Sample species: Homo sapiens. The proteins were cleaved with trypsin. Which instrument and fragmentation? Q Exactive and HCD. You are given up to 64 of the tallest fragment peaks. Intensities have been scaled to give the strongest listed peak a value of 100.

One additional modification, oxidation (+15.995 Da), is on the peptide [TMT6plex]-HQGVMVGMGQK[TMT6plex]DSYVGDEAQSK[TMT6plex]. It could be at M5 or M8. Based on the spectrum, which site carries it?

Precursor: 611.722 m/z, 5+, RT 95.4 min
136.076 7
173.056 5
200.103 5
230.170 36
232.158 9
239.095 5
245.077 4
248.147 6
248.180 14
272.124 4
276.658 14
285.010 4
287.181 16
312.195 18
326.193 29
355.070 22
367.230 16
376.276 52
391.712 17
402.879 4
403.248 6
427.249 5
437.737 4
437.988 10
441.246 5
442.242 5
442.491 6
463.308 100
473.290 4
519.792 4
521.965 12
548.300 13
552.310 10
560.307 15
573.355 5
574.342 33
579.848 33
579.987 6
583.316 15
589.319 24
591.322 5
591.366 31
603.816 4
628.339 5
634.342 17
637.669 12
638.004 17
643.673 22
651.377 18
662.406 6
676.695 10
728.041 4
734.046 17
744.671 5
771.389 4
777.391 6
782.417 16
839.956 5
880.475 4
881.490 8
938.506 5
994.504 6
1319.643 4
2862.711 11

The site that agrees with b5^2+ at 391.712, b5 at 782.417 and b6 at 881.490 is M8 and not M5. The answer is M8, corresponding to [TMT6plex]-HQGVMVGM[Oxidation]GQK[TMT6plex]DSYVGDEAQSK[TMT6plex].

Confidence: highly likely
Annotated peaks:
* 136.076 = imm. Y
* 173.056 = int. GD
* 200.103 = int. AQ
* 230.170 = tag ion
* 232.158 = y2^2+
* 245.077 = int. DE
* 248.147 = b2^2+
* 272.124 = int. VGD
* 276.658 = b3^2+
* 287.181 = y3-H2O^2+
* 326.193 = b4^2+
* 367.230 = b1
* 376.276 = y1
* 391.712 = b5^2+
* 441.246 = b6^2+
* 463.308 = y2
* 473.290 = int. K[TMT6plex]D
* 552.310 = b3
* 573.355 = y3-H2O
* 574.342 = y3-NH3
* 591.366 = y3
* 651.377 = b4
* 662.406 = y4
* 782.417 = b5
* 881.490 = b6
* 938.506 = b7